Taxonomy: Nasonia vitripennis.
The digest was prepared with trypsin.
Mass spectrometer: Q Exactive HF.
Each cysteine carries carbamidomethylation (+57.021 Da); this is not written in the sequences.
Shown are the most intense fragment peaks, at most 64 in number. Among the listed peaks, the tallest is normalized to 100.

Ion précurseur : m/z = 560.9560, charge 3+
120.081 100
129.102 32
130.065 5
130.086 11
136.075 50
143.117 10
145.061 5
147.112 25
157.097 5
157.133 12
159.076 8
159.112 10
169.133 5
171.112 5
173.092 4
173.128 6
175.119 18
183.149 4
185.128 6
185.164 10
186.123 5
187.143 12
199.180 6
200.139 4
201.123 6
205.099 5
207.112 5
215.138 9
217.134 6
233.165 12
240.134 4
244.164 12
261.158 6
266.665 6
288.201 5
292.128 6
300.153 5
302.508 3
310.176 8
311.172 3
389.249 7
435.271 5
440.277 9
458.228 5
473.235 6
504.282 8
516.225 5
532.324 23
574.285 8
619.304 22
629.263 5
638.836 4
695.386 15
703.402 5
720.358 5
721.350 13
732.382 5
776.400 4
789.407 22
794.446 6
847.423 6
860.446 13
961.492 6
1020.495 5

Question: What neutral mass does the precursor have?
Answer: Neutral mass = 3 × (m/z − 1.00728) = 1679.846 Da.

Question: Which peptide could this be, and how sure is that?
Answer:
1) ASADIVYTAGIDDTLR: highly likely, 90%

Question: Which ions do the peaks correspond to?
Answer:
175.119: y1
288.201: y2
389.249: y3
504.282: y4
619.304: y5
732.382: y6
789.407: y7
860.446: y8
961.492: y9
159.076: b2
458.228: b5
720.358: b7
186.123: y3-18(2+)
300.153: internal ADI
136.075: immonium Y

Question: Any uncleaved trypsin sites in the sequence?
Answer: No, none.